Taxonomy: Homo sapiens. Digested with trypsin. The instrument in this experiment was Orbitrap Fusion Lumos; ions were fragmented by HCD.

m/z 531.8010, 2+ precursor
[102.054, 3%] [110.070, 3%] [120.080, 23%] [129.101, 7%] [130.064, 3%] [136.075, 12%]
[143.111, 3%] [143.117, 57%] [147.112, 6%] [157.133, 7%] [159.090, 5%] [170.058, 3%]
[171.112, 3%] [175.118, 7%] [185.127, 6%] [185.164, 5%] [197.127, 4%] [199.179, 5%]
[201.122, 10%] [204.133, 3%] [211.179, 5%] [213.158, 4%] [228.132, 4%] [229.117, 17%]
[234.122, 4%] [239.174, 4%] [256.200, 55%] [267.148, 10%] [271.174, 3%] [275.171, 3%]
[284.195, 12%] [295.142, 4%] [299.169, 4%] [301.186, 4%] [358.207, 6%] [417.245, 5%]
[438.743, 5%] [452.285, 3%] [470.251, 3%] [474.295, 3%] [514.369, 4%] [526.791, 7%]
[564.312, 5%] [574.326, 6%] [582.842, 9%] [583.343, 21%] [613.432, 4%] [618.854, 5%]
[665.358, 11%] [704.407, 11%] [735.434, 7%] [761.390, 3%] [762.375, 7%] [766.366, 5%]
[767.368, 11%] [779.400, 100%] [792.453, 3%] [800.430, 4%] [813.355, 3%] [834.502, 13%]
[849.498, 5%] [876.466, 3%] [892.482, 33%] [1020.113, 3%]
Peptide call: (+57.02)-LLNTFLER
Certainty: 75%
Annotation:
[102.054, 3%](imm(E)) [110.070, 3%](unknown) [120.080, 23%](imm(F)) [129.101, 7%](unknown) [130.064, 3%](unknown) [136.075, 12%](unknown)
[143.111, 3%](unknown) [143.117, 57%](a1) [147.112, 6%](unknown) [157.133, 7%](unknown) [159.090, 5%](unknown) [170.058, 3%](unknown)
[171.112, 3%](b1) [175.118, 7%](y1) [185.127, 6%](unknown) [185.164, 5%](unknown) [197.127, 4%](unknown) [199.179, 5%](unknown)
[201.122, 10%](unknown) [204.133, 3%](unknown) [211.179, 5%](unknown) [213.158, 4%](unknown) [228.132, 4%](int. LN) [229.117, 17%](unknown)
[234.122, 4%](unknown) [239.174, 4%](unknown) [256.200, 55%](a2) [267.148, 10%](unknown) [271.174, 3%](unknown) [275.171, 3%](unknown)
[284.195, 12%](b2) [295.142, 4%](unknown) [299.169, 4%](unknown) [301.186, 4%](unknown) [358.207, 6%](unknown) [417.245, 5%](y3)
[438.743, 5%](unknown) [452.285, 3%](unknown) [470.251, 3%](unknown) [474.295, 3%](unknown) [514.369, 4%](unknown) [526.791, 7%](unknown)
[564.312, 5%](y4) [574.326, 6%](unknown) [582.842, 9%](unknown) [583.343, 21%](unknown) [613.432, 4%](unknown) [618.854, 5%](unknown)
[665.358, 11%](y5) [704.407, 11%](unknown) [735.434, 7%](unknown) [761.390, 3%](y6-H2O) [762.375, 7%](y6-NH3) [766.366, 5%](unknown)
[767.368, 11%](unknown) [779.400, 100%](y6) [792.453, 3%](unknown) [800.430, 4%](unknown) [813.355, 3%](unknown) [834.502, 13%](unknown)
[849.498, 5%](unknown) [876.466, 3%](unknown) [892.482, 33%](y7) [1020.113, 3%](unknown)